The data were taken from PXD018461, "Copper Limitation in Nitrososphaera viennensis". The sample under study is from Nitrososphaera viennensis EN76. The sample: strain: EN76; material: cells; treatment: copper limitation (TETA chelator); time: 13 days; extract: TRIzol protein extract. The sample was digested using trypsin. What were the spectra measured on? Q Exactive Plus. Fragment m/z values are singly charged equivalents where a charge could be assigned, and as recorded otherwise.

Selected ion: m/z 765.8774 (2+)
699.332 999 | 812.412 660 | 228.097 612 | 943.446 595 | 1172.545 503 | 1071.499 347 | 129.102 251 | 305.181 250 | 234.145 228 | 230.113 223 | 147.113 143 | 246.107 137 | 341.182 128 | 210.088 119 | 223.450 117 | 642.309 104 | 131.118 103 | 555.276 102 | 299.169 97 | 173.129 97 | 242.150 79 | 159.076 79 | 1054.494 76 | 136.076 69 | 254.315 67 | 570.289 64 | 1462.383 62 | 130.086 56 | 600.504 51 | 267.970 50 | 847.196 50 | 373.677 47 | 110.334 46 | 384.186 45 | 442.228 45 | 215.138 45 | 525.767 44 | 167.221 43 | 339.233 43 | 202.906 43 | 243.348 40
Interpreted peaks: 129.102 y1-H2O, 130.086 y1-NH3, 136.076 Imm-Y, 147.113 y1, 159.076 b2, 215.138 int LT, 228.097 b3-H2O, 230.113 int TQ, 234.145 y2, 246.107 b3, 305.181 y3, 341.182 b4-H2O, 442.228 b5-H2O, 555.276 y5, 570.289 b6-H2O, 642.309 y6, 699.332 y7, 812.412 y8, 943.446 y9, 1054.494 y10-NH3, 1071.499 y10
Assignment: ASSLTQMIGSSYASK
Assignment confidence: 0.99
Next best: none close
Modifications: none | Molecular formula: C64H107N17O24S | Calculated monoisotopic mass: 1529.7396 Da | Error: +0.4 ppm | Explained intensity: 75% | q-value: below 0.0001 | From protein: Putative CRISPR-associated protein Cas7 (cas7-2, A0A060HTS9) | Location: 271-285 | Organism: Nitrososphaera viennensis | Order taken from the database: A1-S2, L4-T5, S11-Y12